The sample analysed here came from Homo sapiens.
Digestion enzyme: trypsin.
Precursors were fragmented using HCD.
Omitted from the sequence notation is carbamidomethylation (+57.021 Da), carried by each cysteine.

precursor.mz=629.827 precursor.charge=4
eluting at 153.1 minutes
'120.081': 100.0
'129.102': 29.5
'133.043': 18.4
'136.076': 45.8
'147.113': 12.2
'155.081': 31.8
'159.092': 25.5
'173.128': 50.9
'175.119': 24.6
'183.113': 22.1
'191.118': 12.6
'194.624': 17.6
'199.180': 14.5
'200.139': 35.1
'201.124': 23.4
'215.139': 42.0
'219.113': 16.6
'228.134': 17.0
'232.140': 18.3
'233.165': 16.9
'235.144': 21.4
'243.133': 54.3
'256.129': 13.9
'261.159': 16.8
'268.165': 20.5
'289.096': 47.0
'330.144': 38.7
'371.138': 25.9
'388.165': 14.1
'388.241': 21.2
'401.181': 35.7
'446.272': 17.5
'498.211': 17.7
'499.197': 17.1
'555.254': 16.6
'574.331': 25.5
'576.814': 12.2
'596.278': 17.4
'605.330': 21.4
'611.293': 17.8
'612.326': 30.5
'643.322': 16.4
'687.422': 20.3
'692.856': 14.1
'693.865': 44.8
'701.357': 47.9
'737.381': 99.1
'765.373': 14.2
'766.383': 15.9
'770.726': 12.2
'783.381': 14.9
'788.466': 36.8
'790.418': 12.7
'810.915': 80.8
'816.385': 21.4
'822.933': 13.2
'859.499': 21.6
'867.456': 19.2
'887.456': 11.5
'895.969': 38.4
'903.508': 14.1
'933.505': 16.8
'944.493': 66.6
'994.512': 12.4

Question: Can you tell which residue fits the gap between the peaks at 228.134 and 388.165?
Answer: The observed gap, 160.031, agrees with the residue mass of cysteine (C) with carbamidomethylation, 160.031.

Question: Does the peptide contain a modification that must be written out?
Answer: No reportable modification.

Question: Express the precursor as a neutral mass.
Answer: A neutral mass of 2515.279 Da follows from (m/z − 1.00728) × 4.

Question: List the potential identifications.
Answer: QVCQLPGLFSYAQHIASIDGRR
Conf.: 0.99

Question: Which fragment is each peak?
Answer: F immonium at 120.081, C(cam) immonium at 133.043, Y immonium at 136.076, int. PG at 155.081, int. SI-CO at 173.128, y1 at 175.119, int. SI-H2O at 183.113, y3++ at 194.624, a2 at 200.139, int. SI at 201.124, b2 at 228.134, int. LF-CO at 233.165, y4-H2O++ at 243.133, int. LF at 261.159, int. LPG at 268.165, int. CQ at 289.096, b3-NH3 at 371.138, b3 at 388.165, y3 at 388.241, b4-H2O at 498.211, b4-NH3 at 499.197, y10++ at 576.814, b5-H2O at 611.293, y12++ at 693.865, y13++ at 737.381, b7-H2O at 765.373, b7 at 783.381, y14++ at 810.915, y15++ at 867.456, y16-NH3++ at 887.456, y16++ at 895.969, y17++ at 944.493

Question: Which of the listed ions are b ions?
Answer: b2, b3 and b7.

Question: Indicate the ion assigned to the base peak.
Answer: It is F immonium at m/z 120.081: the immonium ion of phenylalanine.